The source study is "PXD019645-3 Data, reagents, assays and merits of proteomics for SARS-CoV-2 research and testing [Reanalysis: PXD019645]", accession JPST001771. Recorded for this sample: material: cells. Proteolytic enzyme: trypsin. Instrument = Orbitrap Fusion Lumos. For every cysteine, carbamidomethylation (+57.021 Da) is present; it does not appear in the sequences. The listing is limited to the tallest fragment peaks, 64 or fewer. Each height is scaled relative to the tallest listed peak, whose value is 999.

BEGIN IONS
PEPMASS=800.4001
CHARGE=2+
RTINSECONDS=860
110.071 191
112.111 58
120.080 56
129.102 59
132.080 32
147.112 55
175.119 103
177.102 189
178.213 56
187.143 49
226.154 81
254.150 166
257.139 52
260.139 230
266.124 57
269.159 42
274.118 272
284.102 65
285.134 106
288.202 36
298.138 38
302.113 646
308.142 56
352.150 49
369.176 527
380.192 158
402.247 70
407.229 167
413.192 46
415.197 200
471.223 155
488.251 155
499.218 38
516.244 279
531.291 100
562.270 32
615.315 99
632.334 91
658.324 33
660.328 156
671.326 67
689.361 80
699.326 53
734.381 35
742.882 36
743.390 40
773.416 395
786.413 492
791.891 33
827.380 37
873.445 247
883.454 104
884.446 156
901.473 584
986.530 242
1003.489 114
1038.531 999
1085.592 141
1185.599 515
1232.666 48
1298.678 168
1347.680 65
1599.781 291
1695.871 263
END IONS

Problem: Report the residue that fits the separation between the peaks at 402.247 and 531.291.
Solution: The residue matching the gap of 129.044 is glutamate (E), residue mass 129.043.

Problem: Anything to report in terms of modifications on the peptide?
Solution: No reportable modification.

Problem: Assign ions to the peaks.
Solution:
175.119 → y1
288.202 → y2
402.247 → y3
531.291 → y4
660.328 → y5
773.416 → y6
901.473 → y7
1038.531 → y8
1185.599 → y9
1298.678 → y10
742.882 → y11 2+
302.113 → b2
415.197 → b3
562.270 → b4
699.326 → b5
827.380 → b6
883.454 → y7-H2O
884.446 → y7-NH3
734.381 → y11-NH3 2+
284.102 → b2-H2O
274.118 → a2
671.326 → a5
791.891 → parent-NH3 2+
1599.781 → parent
257.139 → internal FH-CO
266.124 → internal HQ
285.134 → internal FH
413.192 → internal FHQ
110.071 → imm H
120.080 → imm F
743.390 → y11 2+ M+1

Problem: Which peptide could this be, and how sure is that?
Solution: DWLFHQIEENLR - 99%

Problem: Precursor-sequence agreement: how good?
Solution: Against the calculated m/z of 800.3993, the error is +0.9 ppm.

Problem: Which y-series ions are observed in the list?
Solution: y1, y2, y3, y4, y5, y6, y7, y8, y9, y10 and y11.

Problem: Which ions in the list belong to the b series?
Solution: b2, b3, b4, b5 and b6.

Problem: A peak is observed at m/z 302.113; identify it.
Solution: The m/z 302.113 peak is b2, meaning the first 2 residues (DW), charge 1+.